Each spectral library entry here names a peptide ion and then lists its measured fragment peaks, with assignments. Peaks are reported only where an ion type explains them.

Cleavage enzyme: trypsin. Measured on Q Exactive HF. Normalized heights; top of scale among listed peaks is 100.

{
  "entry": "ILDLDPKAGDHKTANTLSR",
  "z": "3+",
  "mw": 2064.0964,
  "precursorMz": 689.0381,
  "masses": [175.119, 199.180, 201.123, 226.154, 227.175, 229.118, 266.162, 342.201, 344.145, 457.228, 469.240, 514.285, 570.316, 590.329, 606.298, 635.827, 661.359, 699.878, 739.392, 744.398, 748.401, 762.407, 805.920, 862.461, 862.962, 890.505, 910.966, 919.968, 976.513, 1027.562, 1038.543, 1199.605, 1270.650],
  "heights": [9, 58, 9, 17, 27, 11, 8, 29, 8, 10, 19, 18, 5, 7, 9, 12, 14, 7, 22, 6, 100, 49, 8, 6, 8, 14, 5, 25, 10, 21, 6, 11, 11],
  "annotation": ["y1", "a2", "int(LS)", "int(PK)", "b2", "int(LD)", "int(HK)", "b3", "int(DLD)", "int(LDLD)", "int(PKAGD)", "y9++", "b5", "y5", "int(PKAGDH)", "y12++", "y6", "y13++", "y14-H2O++", "y7-H2O", "y14++", "y7", "y15++", "y16++", "y16++ isotope", "y8", "y17-H2O++", "y17++", "y18++", "y9", "b10", "y11", "y12"]
}
Confidence: confident, 99%

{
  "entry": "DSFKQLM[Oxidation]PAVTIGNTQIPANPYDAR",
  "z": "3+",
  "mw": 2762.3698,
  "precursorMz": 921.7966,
  "masses": [169.097, 175.118, 187.143, 215.138, 230.114, 246.155, 268.165, 283.140, 369.211, 433.708, 452.218, 517.751, 621.299, 719.369, 735.334, 802.405, 866.413, 903.428, 1016.511, 1133.560, 1144.567, 1399.667, 1416.683],
  "heights": [7, 3, 3, 2, 3, 24, 3, 2, 2, 2, 4, 3, 19, 3, 4, 7, 17, 100, 13, 7, 9, 4, 8],
  "annotation": ["int(PA)", "y1", "int(TI-CO)", "int(TI)", "int(TQ)", "y2", "int(PAV)", "int(PAN)", "int(PAVT)", "b7++", "y8++", "b9++", "y5", "b6", "y6", "b7-CH4SO", "b7", "y8", "y9", "b10", "y10", "y13-NH3", "y13"]
}
Confidence: confident, 99%

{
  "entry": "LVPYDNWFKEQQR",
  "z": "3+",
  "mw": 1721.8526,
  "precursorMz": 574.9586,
  "masses": [159.091, 175.118, 185.164, 213.160, 376.147, 431.235, 560.277, 625.798, 688.369, 707.330, 755.853, 835.435, 1021.518],
  "heights": [13, 16, 100, 15, 39, 19, 69, 16, 95, 46, 15, 78, 16],
  "annotation": ["W immonium", "y1", "a2", "b2", "int(PYD)", "y3", "y4", "y9++", "y5", "y10++", "y11++", "y6", "y7"]
}
Confidence: confident, 99%